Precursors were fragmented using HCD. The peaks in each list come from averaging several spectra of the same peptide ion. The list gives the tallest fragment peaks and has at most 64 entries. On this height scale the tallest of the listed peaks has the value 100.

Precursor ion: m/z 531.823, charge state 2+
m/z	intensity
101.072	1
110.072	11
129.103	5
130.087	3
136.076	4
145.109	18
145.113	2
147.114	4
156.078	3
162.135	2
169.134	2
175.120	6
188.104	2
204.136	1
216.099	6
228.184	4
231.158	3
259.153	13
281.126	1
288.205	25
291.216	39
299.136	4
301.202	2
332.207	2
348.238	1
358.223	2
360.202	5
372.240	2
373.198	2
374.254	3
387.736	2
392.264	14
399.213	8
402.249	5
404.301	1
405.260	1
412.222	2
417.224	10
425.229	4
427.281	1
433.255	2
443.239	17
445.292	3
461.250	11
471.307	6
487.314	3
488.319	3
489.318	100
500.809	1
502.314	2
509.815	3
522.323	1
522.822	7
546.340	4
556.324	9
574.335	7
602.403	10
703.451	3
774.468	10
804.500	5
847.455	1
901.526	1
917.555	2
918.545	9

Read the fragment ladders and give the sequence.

With a charge of 2+, the precursor at m/z 531.823 amounts to 1061.631 Da as a neutral molecule.

y ladder from the C-terminus, baseline water + proton = 19.018:
y1 291.216: +272.198 = K(+144.10)
y2 392.264: +101.048 = T
y3 489.318: +97.054 = P
y4 602.403: +113.085 = L/I
y5 703.451: +101.048 = T
y6 804.500: +101.049 = T
Delta mass, final y ion to intact peptide (MH+): 258.14 = N with the terminal +144.10

b series, N-terminal residue first, counted from a proton (1.007):
b1 259.153: +258.146 = N with the terminal +144.10
b2 360.202: +101.049 = T
b3 461.250: +101.048 = T
b4 574.335: +113.085 = L/I
Final b -> MH+ less water: 470.29 = an unresolved gap

The peptide comes out as [iTRAQ4plex]-NTTIPTK[iTRAQ4plex], calculated mass 1061.632 Da. These steps cannot tell L from I.

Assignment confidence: secure
Marked peaks: 145.109 [whole tag], 231.158 [a1], 259.153 [b1], 291.216 [y1], 332.207 [a2], 360.202 [b2], 374.254 [y2-18], 392.264 [y2], 433.255 [a3], 443.239 [b3-18], 461.250 [b3], 471.307 [y3-18], 489.318 [y3], 522.822 [precursor-18^2], 546.340 [a4], 556.324 [b4-18], 574.335 [b4], 602.403 [y4], 703.451 [y5], 804.500 [y6]